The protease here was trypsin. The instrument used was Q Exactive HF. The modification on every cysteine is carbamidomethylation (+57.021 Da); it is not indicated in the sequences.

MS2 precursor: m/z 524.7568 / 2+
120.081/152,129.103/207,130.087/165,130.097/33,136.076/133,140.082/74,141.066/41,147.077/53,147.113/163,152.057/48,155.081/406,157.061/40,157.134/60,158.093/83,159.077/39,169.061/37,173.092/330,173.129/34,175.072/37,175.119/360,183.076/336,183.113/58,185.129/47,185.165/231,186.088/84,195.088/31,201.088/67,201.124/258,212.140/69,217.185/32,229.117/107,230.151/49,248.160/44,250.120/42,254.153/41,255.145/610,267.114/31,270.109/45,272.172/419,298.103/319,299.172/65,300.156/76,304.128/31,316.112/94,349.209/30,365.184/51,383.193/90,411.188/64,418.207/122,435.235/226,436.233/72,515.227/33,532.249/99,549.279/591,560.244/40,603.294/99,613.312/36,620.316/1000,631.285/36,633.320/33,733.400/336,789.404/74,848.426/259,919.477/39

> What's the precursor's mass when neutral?
The value is 1047.499 Da, the product of (m/z − 1.00728) and 2.

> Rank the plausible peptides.
EADLANYPR, 0.99

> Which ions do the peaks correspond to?
136.076 → immonium Y
157.134 → int(LA-CO)
158.093 → y_1-NH3
173.092 → a_2
175.119 → y_1
183.076 → b_2-H2O
185.129 → int(LA)
186.088 → int(AN)
201.088 → b_2
201.124 → int(DL-CO)
229.117 → int(DL)
255.145 → y_2-NH3
272.172 → y_2
298.103 → b_3-H2O
299.172 → int(LAN)
300.156 → int(ADL)
316.112 → b_3
411.188 → b_4-H2O
418.207 → y_3-NH3
435.235 → y_3
532.249 → y_4-NH3
549.279 → y_4
603.294 → y_5-NH3
620.316 → y_5
733.400 → y_6
848.426 → y_7

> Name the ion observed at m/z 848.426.
m/z 848.426, ion y_7, the last 7 residues (DLANYPR), charge 1+.

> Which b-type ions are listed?
b2 and b3.

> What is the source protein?
Pantothenate synthetase (panC, B4EUD2, Proteus mirabilis), residues 65 to 73.

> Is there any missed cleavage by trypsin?
No site was missed.